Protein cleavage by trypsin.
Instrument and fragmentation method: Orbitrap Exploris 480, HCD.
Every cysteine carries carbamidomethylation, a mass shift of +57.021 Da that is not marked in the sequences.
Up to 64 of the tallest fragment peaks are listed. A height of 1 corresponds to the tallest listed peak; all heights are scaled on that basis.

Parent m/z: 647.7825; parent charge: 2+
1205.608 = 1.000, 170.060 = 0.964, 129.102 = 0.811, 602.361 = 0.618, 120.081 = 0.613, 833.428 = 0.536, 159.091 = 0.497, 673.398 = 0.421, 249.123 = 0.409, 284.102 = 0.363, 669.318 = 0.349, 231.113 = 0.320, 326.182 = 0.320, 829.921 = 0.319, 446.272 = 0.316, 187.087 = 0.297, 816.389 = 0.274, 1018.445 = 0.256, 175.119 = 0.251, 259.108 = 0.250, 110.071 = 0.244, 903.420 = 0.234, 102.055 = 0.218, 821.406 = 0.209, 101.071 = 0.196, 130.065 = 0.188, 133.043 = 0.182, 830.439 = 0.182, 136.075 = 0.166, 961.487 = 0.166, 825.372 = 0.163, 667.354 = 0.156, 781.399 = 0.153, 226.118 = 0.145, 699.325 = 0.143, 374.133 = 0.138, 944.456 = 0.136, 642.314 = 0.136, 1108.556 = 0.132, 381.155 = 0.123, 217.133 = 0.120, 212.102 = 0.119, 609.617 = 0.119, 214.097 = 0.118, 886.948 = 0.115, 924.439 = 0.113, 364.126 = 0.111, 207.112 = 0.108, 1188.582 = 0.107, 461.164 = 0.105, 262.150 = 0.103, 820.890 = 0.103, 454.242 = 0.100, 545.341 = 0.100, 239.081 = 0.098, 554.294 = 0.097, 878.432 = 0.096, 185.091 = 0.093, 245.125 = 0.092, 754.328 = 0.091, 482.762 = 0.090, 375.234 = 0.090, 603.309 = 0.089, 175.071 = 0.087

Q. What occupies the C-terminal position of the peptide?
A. L/I = leucine or isoleucine.

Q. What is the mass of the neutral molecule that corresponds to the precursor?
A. The neutral mass is 1293.550 Da, from (m/z − 1.00728) × 2.

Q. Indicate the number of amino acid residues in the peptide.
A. A total of 11 residues.

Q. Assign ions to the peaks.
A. 326.182 -> y3 | 554.294 -> y5 | 669.318 -> y6 | 816.389 -> y7 | 903.420 -> y8 | 1018.445 -> y9 | 259.108 -> b2-H2O | 374.133 -> b3-H2O | 461.164 -> b4-H2O | 102.055 -> a1 | 249.123 -> a2 | 110.071 -> H immonium | 120.081 -> F immonium

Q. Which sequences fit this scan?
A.
  EFDSFDEVHGL (99%)